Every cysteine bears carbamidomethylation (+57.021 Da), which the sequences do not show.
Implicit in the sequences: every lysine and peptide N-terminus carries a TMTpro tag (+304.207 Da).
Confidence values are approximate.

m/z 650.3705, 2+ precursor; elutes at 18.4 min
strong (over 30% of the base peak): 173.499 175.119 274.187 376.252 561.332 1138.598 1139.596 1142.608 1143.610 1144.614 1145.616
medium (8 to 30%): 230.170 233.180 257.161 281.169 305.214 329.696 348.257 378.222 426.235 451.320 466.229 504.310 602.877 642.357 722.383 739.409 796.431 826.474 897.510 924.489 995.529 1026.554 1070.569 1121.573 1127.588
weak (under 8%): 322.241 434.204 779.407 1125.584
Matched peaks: 175.119 y(1), 274.187 y(2), 642.357 y(6), 739.409 y(7), 796.431 y(8), 924.489 y(9), 376.252 b(1), 504.310 b(2), 561.332 b(3), 826.474 b(6), 897.510 b(7), 1026.554 b(8), 257.161 y(2)-NH3, 722.383 y(7)-NH3, 779.407 y(8)-NH3, 348.257 a(1), 466.229 internal PPAAE, 305.214 cleaved tag
Top candidate: AQGPPAAEVR
Reliability: confident, 99%
Mass error: -0.2 ppm | Backbone bonds with an ion: 8 of 9 | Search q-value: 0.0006 | Source protein: Ganglioside-induced differentiation-associated protein 1 (Gdap1, D4A5X7) | Position in protein: 80-89 | Organism: Rattus norvegicus | Measured neutral mass: 1298.726 Da | Order not shown by the fragments: P5-A6

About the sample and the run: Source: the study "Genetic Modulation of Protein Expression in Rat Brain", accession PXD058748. Organism: Rattus norvegicus. The sample: material: whole brain. Cleaved with trypsin. Instrument: Orbitrap Fusion; fragmentation: HCD.